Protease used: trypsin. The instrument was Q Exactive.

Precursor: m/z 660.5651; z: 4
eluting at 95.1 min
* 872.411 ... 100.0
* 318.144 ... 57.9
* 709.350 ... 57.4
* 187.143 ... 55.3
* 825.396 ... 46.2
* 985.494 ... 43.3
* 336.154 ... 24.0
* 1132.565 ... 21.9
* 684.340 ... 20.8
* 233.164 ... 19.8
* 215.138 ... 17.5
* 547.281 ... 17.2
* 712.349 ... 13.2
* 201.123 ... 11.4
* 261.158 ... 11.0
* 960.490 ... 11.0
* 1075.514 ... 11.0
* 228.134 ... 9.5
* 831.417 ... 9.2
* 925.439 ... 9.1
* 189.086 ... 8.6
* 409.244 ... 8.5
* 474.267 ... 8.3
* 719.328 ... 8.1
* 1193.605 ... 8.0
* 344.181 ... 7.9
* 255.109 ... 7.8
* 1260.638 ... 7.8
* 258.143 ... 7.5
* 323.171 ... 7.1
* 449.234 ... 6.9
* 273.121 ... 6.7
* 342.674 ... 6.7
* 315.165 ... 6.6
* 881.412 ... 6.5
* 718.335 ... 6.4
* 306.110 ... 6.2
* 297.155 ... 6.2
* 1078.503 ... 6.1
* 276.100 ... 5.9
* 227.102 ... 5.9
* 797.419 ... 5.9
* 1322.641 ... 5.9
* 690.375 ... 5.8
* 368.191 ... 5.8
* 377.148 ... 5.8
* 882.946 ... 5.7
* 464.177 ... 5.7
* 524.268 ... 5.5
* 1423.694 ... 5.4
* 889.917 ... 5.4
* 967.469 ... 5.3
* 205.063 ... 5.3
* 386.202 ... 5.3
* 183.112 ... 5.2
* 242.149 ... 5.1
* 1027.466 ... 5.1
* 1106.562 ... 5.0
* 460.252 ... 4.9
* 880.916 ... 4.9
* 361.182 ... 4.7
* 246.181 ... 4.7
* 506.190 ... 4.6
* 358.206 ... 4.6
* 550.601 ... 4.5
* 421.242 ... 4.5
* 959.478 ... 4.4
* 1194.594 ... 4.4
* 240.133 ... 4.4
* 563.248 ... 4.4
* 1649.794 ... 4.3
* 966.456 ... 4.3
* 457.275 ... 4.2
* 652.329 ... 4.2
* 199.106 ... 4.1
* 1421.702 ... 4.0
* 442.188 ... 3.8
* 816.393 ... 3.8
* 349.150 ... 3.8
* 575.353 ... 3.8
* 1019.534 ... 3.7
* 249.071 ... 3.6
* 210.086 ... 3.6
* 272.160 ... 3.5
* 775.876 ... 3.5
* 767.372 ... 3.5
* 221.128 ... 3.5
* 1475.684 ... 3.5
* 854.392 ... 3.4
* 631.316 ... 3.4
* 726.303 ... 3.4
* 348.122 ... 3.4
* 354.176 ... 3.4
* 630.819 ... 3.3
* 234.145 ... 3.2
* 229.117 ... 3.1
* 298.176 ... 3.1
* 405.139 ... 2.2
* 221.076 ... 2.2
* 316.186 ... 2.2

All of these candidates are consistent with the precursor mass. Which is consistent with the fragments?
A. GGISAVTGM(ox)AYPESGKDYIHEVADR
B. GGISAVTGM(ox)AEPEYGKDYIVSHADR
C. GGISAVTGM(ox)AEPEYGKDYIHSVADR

Option C. Count the b and y ions that match: 8 for A, 19 for B and 21 for C.

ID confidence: secure, 99%
Fragment annotation: 825.396 [y14++], 684.340 [y6], 547.281 [y5], 712.349 [y12++], 960.490 [y8], 1075.514 [y9], 228.134 [b3], 925.439 [y16++], 1260.638 [y11], 258.143 [int(GIS)], 273.121 [y2-NH3], 342.674 [y6++], 315.165 [b4], 881.412 [y15-NH3++], 306.110 [int(TGM(ox))], 297.155 [b4-H2O], 276.100 [int(GM(ox)A)], 797.419 [y7], 368.191 [b5-H2O], 377.148 [int(TGM(ox)A)], 1423.694 [y12], 889.917 [y15++], 386.202 [b5], 1027.466 [y18++], 460.252 [y4], 880.916 [y15-H2O++], 361.182 [y3], 358.206 [a5], 550.601 [y14+++], 240.133 [int(GIS-H2O)], 1649.794 [y14], 816.393 [y14-H2O++], 272.160 [int(ISA)], 631.316 [y11++ iso1], 348.122 [int(M(ox)AE)], 630.819 [y11++]
Probable co-eluting peptide: TITLEVESSDTIDNVKSK, 3+, precursor 660.34. Ions: 215.138 [b2], 234.145 [y2], 316.186 [b3], 575.353 [y5], 690.375 [y6], 1019.534 [y9], 1106.562 [y10], 1193.605 [y11], 1322.641 [y12], 1421.702 [y13]